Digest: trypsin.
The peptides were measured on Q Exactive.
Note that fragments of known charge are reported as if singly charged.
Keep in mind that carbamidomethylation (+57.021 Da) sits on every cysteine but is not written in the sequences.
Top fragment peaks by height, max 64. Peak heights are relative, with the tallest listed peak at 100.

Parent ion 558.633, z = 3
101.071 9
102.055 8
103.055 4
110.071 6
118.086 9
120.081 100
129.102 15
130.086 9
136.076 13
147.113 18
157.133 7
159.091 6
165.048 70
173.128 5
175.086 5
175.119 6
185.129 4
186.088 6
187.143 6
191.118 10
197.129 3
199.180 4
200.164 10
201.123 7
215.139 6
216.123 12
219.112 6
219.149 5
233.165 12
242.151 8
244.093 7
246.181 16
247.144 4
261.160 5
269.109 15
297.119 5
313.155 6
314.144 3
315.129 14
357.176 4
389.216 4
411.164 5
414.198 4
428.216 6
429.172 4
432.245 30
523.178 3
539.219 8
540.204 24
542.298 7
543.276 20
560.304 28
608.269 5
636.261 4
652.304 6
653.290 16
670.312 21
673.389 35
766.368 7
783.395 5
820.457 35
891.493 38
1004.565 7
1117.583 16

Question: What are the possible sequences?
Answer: QNANELLAFIQGEVK (0.99)

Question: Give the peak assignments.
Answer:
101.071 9 a1
102.055 8 immonium E
103.055 4 ?
110.071 6 ?
118.086 9 ?
120.081 100 immonium F
129.102 15 y1-H2O
130.086 9 y1-NH3
136.076 13 ?
147.113 18 y1
157.133 7 internal LA-CO
159.091 6 ?
165.048 70 ?
173.128 5 ?
175.086 5 ?
175.119 6 ?
185.129 4 internal LA
186.088 6 internal NA
187.143 6 ?
191.118 10 internal AF-CO
197.129 3 ?
199.180 4 ?
200.164 10 ?
201.123 7 ?
215.139 6 ?
216.123 12 ?
219.112 6 internal AF
219.149 5 ?
233.165 12 internal FI-CO
242.151 8 internal IQ
244.093 7 internal NE
246.181 16 y2
247.144 4 ?
261.160 5 internal FI
269.109 15 ?
297.119 5 b3-NH3
313.155 6 ?
314.144 3 b3
315.129 14 internal ANE
357.176 4 internal NEL
389.216 4 internal FIQ
411.164 5 b4-NH3
414.198 4 internal QGEV
428.216 6 internal ANEL
429.172 4 internal NANE
432.245 30 y4
523.178 3 ?
539.219 8 b5-H2O
540.204 24 b5-NH3
542.298 7 y5-H2O
543.276 20 y5-NH3
560.304 28 y5
608.269 5 ?
636.261 4 ?
652.304 6 b6-H2O
653.290 16 b6-NH3
670.312 21 b6
673.389 35 y6
766.368 7 b7-NH3
783.395 5 b7
820.457 35 y7
891.493 38 y8
1004.565 7 y9
1117.583 16 ?

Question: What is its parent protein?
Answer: Cytochrome P450 2AA7 (cyp2aa7, A0AC36IFG7), residues 241 to 255.

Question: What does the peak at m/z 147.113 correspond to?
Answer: The signal at m/z 147.113 corresponds to y1, namely the last residue (K), charge 1+.

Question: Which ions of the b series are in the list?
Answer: b3, b6 and b7.